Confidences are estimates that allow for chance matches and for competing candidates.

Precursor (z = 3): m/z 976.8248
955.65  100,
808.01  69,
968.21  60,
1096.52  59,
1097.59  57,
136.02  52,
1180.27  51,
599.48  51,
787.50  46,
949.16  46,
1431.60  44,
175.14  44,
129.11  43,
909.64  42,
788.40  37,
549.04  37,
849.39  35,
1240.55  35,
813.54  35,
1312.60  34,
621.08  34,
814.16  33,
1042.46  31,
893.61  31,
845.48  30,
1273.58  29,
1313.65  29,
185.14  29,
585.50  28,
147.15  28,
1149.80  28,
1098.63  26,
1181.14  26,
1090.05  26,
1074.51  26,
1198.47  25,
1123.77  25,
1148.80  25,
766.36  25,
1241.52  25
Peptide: IVGIHTEGAYQ(deam)AIYVDTPGLHMEEKR - 0.30
Ions assigned:
955.65  100 = ?,
808.01  69 = ?,
968.21  60 = ?,
1096.52  59 = y9,
1097.59  57 = ?,
136.02  52 = imm(Y),
1180.27  51 = ?,
599.48  51 = y10(2+),
787.50  46 = ?,
949.16  46 = ?,
1431.60  44 = ?,
175.14  44 = y1,
129.11  43 = ?,
909.64  42 = ?,
788.40  37 = ?,
549.04  37 = y9(2+),
849.39  35 = y22(3+),
1240.55  35 = ?,
813.54  35 = ?,
1312.60  34 = y11,
621.08  34 = ?,
814.16  33 = ?,
1042.46  31 = ?,
893.61  31 = ?,
845.48  30 = ?,
1273.58  29 = y22(2+),
1313.65  29 = ?,
185.14  29 = a2,
585.50  28 = ?,
147.15  28 = ?,
1149.80  28 = ?,
1098.63  26 = ?,
1181.14  26 = ?,
1090.05  26 = y19(2+),
1074.51  26 = ?,
1198.47  25 = ?,
1123.77  25 = ?,
1148.80  25 = ?,
766.36  25 = ?,
1241.52  25 = ?

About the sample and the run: Protease for the digest: trypsin. The mass spectrometer used was Orbitrap Fusion, with HCD as the fragmentation method. Fragment masses are of low resolution, good to about 0.5 m/z.